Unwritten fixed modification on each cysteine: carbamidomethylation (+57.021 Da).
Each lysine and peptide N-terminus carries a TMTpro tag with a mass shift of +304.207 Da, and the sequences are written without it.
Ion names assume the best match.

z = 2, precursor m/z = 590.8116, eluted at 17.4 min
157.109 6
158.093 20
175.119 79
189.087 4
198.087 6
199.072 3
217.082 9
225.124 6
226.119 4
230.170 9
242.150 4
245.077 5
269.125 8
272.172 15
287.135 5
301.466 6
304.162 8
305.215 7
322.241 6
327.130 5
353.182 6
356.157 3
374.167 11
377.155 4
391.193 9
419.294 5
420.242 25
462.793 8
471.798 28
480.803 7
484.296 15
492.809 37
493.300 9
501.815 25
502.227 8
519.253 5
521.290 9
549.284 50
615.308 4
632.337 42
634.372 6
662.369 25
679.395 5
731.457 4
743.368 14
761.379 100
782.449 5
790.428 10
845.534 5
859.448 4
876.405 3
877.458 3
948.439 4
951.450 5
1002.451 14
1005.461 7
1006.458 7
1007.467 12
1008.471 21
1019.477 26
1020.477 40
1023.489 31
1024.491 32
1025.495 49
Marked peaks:
y1 +R: 175.12
y2 +E: 304.16
y3 +S: 391.19
y4 +Q: 519.25
y5 +L: 632.34
y6 +E: 761.38
b1 +D: 420.24
b2 +E: 549.28
b3 +L: 662.37
b4 +Q: 790.43
b5 +S: 877.46
y1-H2O: 157.11
y1-NH3: 158.09
y2-NH3: 287.14
y3-NH3: 374.17
y4-NH3: 502.23
y5-NH3: 615.31
y6-H2O: 743.37
b5-H2O: 859.45
a2: 521.29
a3: 634.37
int(SE-CO): 189.09
int(SE-H2O): 199.07
int(SE): 217.08
int(LQ): 242.15
tag ion: 305.22
Best candidate: DELQSER
Reliability: very strong, 99%
Mods: only the fixed ones; Chemical formula: C42[13C]7H82N12[15N]2O19; Matched intensity: 49%; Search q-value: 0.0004; From protein: Structural maintenance of chromosomes protein 3 (Smc3, Q9CW03); Location: 463-469; Species: Mus musculus; Measured neutral mass: 1179.609 Da

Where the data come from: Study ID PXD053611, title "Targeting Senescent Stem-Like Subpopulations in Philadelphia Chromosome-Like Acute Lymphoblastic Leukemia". Species: Mus musculus. Sample details: run type: fraction series; material: leukemia cells from xenograft; health: CRLF2-rearranged Ph-like B-cell acute lymphoblastic leukemia; treatment: ruxolitinib in vivo; extract: TiO2 phosphopeptide enrichment; mixed channels: ruxolitinib 0, 3, 7, 28, 56 days in two xenograft models; fraction: 11. The enzyme used for digestion was trypsin. Fragment spectra were generated by HCD and measured on Q Exactive HF.